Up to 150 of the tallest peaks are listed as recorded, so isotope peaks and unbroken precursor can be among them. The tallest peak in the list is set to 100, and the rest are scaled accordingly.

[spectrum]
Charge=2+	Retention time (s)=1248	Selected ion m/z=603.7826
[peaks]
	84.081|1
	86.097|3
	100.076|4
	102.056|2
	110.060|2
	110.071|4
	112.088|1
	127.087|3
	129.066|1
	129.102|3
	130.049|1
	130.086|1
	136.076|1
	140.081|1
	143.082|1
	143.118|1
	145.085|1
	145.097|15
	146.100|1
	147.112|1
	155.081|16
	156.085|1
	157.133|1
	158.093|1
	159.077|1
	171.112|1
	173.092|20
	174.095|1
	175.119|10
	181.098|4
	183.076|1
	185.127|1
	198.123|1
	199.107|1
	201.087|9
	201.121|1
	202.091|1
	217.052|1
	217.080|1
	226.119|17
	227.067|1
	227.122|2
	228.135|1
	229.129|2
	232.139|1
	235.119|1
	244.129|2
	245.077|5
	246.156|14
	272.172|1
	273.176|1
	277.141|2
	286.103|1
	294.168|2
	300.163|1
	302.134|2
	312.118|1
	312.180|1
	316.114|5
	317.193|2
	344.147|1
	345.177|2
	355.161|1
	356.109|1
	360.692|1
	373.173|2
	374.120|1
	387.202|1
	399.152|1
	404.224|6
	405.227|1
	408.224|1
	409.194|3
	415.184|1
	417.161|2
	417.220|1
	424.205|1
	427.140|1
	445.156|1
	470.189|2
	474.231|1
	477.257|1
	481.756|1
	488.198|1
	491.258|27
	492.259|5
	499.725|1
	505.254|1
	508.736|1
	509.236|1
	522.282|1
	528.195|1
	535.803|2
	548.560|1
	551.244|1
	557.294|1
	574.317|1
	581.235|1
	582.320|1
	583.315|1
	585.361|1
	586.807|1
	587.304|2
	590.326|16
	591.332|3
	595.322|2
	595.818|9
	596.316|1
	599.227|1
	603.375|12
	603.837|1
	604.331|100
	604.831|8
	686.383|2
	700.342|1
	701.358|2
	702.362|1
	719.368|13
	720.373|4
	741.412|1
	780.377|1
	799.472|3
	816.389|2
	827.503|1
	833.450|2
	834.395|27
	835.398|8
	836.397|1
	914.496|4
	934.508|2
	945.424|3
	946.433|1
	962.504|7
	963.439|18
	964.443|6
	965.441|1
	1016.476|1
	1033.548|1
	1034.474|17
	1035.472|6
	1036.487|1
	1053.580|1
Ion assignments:
491.258	y5
834.395	y8
173.092	b2
963.439	y9
226.119	b3-H2O
1034.474	y10
155.081	b2-H2O
590.326	y6
145.097	a2
246.156	y2
719.368	y7
175.119	y1
201.087	int AE
835.398	y8 iso1
964.443	y9 iso1
1035.472	y10 iso1
404.224	y4
492.259	y5 iso1
316.114	int AED
245.077	int ED
945.424	y9-H2O
591.332	y6 iso1
244.129	b3
102.056	imm E
417.161	int TAED
317.193	y3
701.358	y7-H2O
302.134	int TAE
470.189	b5-H2O
227.122	b3-H2O iso1
229.129	y2-NH3
373.173	b4
345.177	a4
816.389	y8-H2O
445.156	int AEDE
158.093	y1-NH3
183.076	int AE-H2O
946.433	y9-H2O iso1
344.147	int DEV
112.088	imm R-NH3
702.362	y7-H2O iso1
355.161	b4-H2O
356.109	int EDE-H2O
474.231	y5-NH3
217.080	int ED-CO
227.067	int ED-H2O
374.120	int EDE
836.397	y8 iso2
159.077	int SA
599.227	b6-H2O
387.202	y4-NH3
174.095	b2 iso1
405.227	y4 iso1
156.085	b2-H2O iso1
202.091	int AE iso1
488.198	b5
965.441	y9 iso2
508.736	y10-H2O²⁺
146.100	a2 iso1
143.082	int AA
509.236	y10-H2O²⁺ iso1
300.163	y3-NH3
Peptide: ATAEDEVSSAAR
Probability: 99%
Theoretical neutral mass: 1205.5524 Da
Intensity explained: 58%
Protein match: Methyltransferase (FRAAL4035, Q0RIJ1)
Position in protein: 2-13
Organism: Frankia alni
Neutral mass: 1205.551 Da
Order taken from the database: A1-T2
Probable co-eluting peptide: HRDLPTLEAR, 2+, precursor 604.33. Ions: b2 294.168, b3 409.194, b4 522.282, y6 686.383, b6 720.373, y7 799.472, y8 914.496, b8 962.504, b9 1033.548

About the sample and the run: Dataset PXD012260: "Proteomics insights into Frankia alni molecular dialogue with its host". Sampled organism(s): Frankia alni ACN14a. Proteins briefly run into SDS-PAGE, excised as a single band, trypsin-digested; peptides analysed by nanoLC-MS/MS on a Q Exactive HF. The proteins were cleaved with trypsin.